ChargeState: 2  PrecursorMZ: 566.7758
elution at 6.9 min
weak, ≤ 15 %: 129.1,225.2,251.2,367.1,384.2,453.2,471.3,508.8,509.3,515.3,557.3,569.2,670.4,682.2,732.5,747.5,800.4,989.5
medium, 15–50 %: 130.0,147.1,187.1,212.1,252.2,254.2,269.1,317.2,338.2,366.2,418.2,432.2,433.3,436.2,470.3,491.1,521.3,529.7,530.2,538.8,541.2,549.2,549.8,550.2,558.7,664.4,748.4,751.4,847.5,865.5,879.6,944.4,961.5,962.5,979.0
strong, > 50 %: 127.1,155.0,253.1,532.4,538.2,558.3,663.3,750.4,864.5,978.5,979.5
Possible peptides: {"GPNNSMNTGLK": "99%"}
Theoretical neutral mass: 1131.5343 Da
Protein: Ammonia monooxygenase/methane monooxygenase, subunit C (amoC, A9A4U4)
Residues: 90-100
Species: Nitrosopumilus maritimus
Measured neutral mass: 1131.537 Da
Order taken from the database: G9-L10
Peak labels: a2 (127.1), y1-H2O (129.1), y1 (147.1), b2 (155.0), b3-H2O (251.2), b3 (269.1), y3 (317.2), b4-NH3 (366.2), y4 (418.2), b5-NH3 (453.2), b5 (470.3), y5-NH3 (515.3), y5 (532.4), y10^2 (538.2), y6 (663.3), y6+i (664.4), y7 (750.4), y7+i (751.4), y8 (864.5), y8+i (865.5), y9 (978.5)

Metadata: Taxonomy: Nitrosopumilus maritimus SCM1. Recorded for this sample: strain: SCM1; material: whole cells; medium: trace metal clean medium with 1 mM ammonia. Digest: trypsin. Mass spectrometer: Orbitrap Fusion. Fragments were measured at unit resolution, so match them within 0.5 m/z.